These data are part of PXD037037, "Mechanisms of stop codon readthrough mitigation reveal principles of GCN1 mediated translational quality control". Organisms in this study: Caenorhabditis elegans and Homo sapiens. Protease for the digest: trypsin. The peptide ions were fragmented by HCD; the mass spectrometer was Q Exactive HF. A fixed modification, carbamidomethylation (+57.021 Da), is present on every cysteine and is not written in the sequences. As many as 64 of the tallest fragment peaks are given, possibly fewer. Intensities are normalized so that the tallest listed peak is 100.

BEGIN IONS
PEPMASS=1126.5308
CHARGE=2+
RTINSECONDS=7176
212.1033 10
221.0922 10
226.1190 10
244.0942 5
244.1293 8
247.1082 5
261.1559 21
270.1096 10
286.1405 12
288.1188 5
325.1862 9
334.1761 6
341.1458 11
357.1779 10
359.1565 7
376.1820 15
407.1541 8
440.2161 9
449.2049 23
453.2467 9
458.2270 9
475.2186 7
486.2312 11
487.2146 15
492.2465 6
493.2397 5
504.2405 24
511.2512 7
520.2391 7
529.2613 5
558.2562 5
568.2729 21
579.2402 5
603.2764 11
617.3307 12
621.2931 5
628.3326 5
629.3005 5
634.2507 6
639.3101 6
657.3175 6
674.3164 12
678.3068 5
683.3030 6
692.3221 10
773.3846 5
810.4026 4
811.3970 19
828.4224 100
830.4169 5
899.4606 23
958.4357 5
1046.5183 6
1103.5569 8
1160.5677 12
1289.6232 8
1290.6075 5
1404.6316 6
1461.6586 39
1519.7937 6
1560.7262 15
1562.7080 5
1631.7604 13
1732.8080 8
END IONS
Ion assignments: 261.1559 is y2, 376.1820 is y3, 504.2405 is y4, 617.3307 is y5, 828.4224 is y7, 899.4606 is y8, 1046.5183 is y9, 1103.5569 is y10, 1160.5677 is y11, 1289.6232 is y12, 1404.6316 is y13, 1461.6586 is y14, 1560.7262 is y15, 1631.7604 is y16, 1732.8080 is y17, 221.0922 is b2, 334.1761 is b3, 449.2049 is b4, 520.2391 is b5, 621.2931 is b6, 692.3221 is b7, 244.1293 is y2-NH3, 359.1565 is y3-NH3, 486.2312 is y4-H2O, 487.2146 is y4-NH3, 810.4026 is y7-H2O, 811.3970 is y7-NH3, 603.2764 is b6-H2O, 674.3164 is b7-H2O, 773.3846 is b8-H2O, 492.2465 is a5, 212.1033 is int PN, 244.0942 is int QD, 270.1096 is int DAT-H2O, 286.1405 is int GLD, 288.1188 is int DAT, 325.1862 is int PNI, 357.1779 is int IQD, 453.2467 is int PNIQ, 568.2729 is int PNIQD
Best hit: YGLDATAVGDEGGFAPNIQDNK, 0.99
Mods: none
Molecular formula: C97H146N26O36
Calculated monoisotopic mass: 2251.0393 Da
Intensity explained: 79%
Bond coverage: 18 of 21
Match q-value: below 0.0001
Order taken from the database: Y1-G2, P16-N17, N21-K22